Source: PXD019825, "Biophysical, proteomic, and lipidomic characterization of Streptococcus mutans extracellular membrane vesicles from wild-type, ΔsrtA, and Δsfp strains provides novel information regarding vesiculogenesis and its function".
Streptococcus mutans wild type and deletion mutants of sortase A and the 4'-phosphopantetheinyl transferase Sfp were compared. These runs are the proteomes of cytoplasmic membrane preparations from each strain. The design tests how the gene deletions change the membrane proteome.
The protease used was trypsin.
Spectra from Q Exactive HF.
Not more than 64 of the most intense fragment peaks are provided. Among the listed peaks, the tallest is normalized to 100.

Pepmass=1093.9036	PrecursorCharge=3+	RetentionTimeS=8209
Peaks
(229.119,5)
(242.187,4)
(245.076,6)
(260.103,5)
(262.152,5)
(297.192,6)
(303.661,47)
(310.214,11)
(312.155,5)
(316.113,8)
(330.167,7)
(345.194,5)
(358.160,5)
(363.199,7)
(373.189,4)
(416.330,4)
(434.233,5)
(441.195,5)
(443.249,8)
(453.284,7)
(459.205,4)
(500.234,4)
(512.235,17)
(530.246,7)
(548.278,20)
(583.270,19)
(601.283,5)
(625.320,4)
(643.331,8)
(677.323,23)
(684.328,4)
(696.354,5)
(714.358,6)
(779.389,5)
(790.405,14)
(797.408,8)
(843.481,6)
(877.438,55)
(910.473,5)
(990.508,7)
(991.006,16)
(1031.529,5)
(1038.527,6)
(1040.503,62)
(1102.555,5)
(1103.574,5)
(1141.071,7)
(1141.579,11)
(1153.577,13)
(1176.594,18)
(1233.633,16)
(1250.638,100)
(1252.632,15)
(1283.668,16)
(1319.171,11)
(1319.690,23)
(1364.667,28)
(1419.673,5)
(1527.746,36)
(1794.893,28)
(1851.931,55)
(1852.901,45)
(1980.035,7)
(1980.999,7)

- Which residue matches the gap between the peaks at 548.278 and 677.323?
  gap=129.045; residue=glutamate (E); residue mass=129.043

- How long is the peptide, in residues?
  It contains 31 residues.

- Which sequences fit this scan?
  LTLDEAATLAGMLKGPGIYNPLYSIENATSR - 99%

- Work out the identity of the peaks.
  internal-LD	229.119
internal-LK	242.187
internal-DE	245.076
y2	262.152
b3-H2O	310.214
internal-TLD-H2O	312.155
internal-DEA	316.113
internal-TLD	330.167
y3-H2O	345.194
internal-LDE	358.160
y3	363.199
internal-LAGM	373.189
y4	434.233
b4	443.249
internal-TLDE	459.205
y9-NH3 2+	512.235
y5	548.278
b6-H2O	625.320
b6	643.331
y6	677.323
b7-H2O	696.354
b7	714.358
y7	790.405
b8-H2O	797.408
y8	877.438
b9-H2O	910.473
y18 2+	990.508
y18 2+ isotope	991.006
b11-H2O	1038.527
y9	1040.503
y20-H2O 2+	1103.574
y21 2+	1141.071
y21 2+ isotope	1141.579
y10	1153.577
y22 2+	1176.594
y11-NH3	1233.633
y11	1250.638
y24 2+	1283.668
y25 2+	1319.171
y12	1364.667
y13	1527.746
y16	1794.893
y17	1851.931
y18	1980.035

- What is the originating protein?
  Penicillin-binding protein PBP2A (pbp2a, A0AAX1K1Z5), residues 259 to 289.

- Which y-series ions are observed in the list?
  y2, y3, y4, y5, y6, y7, y8, y9, y10, y11, y12, y13, y16, y17, y18, y21, y22, y24 and y25.

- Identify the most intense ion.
  The peak at m/z 1250.638 belongs to y11, i.e. the last 11 residues (PLYSIENATSR), charge 1+.

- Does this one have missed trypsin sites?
  The missed-cleavage count is 1, with no cut after K14.